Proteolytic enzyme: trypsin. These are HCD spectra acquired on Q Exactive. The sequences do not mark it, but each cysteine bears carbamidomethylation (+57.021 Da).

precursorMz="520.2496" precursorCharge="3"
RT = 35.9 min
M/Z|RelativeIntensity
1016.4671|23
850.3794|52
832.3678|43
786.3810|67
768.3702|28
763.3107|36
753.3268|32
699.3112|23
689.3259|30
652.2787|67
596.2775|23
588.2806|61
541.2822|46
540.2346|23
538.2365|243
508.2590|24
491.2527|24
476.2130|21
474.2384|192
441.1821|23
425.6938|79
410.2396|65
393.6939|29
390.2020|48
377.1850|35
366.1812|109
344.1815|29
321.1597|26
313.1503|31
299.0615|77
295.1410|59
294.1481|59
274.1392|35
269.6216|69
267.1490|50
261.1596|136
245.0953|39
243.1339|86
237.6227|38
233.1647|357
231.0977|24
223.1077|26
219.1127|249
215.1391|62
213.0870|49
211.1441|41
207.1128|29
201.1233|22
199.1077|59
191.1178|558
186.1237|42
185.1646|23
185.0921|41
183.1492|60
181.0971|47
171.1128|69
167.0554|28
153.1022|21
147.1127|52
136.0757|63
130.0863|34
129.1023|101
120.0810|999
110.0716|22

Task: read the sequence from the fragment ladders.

Given a precursor m/z of 520.2496 and a charge of 3+, the neutral mass equals 1557.727 Da.

Reading the y ions from the C-terminus, with water plus a proton (19.018) as the start:
y1 147.1127: +128.0949 = K
y2 294.1481: +147.0354 = M(+15.99)
y3 441.1821: +147.0340 = M(+15.99)
y4 538.2365: +97.0544 = P
y5 652.2787: +114.0422 = N
y6 753.3268: +101.0481 = T
y7 850.3794: +97.0526 = P
How far from the last y ion to MH+? 708.35 = a gap, not read here

From the N-terminus, the b series, with one proton (1.007) as its origin:
b2 219.1127: +218.1054 = tentatively A + F, order unknown
b3 366.1812: +147.0685 = F

Joining the ladders at b 366.1812 and y 850.3794: 343.18 = a gap, not read here

These singly charged ions give only part of the sequence: {218.1054}F{343.18}PTNPM[Oxidation]M[Oxidation]K.

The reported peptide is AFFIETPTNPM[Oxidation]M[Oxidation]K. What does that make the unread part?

- AF: calculated 218.106, observed 218.1054
- IET: calculated 343.174, observed 343.18
Calculated mass 1557.721 Da; observed 1557.727 Da.

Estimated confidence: near certain, 99%
Peak assignments: 147.1127 y1; 294.1481 y2; 441.1821 y3; 538.2365 y4; 269.6216 y4++; 652.2787 y5; 753.3268 y6; 850.3794 y7; 425.6938 y7++; 476.2130 y8++; 219.1127 b2; 366.1812 b3; 129.1023 y1-H2O; 130.0863 y1-NH3; 377.1850 y3-CH4SO; 474.2384 y4-CH4SO; 237.6227 y4-CH4SO++; 689.3259 y6-CH4SO; 786.3810 y7-CH4SO; 832.3678 y7-H2O; 393.6939 y7-CH4SO++; 1016.4671 y9-CH4SO; 588.2806 y10-H2O++; 191.1178 a2; 171.1128 int TP-CO; 181.0971 int TP-H2O; 199.1077 int TP; 213.0870 int ET-H2O; 215.1391 int IE-CO; 231.0977 int ET; 233.1647 int FI-CO; 243.1339 int IE; 245.0953 int PM[Oxidation]; 261.1596 int FI; 295.1410 int PTN-H2O; 313.1503 int PTN; 344.1815 int IET; 390.2020 int FIE; 491.2527 int FIET; 120.0810 immonium F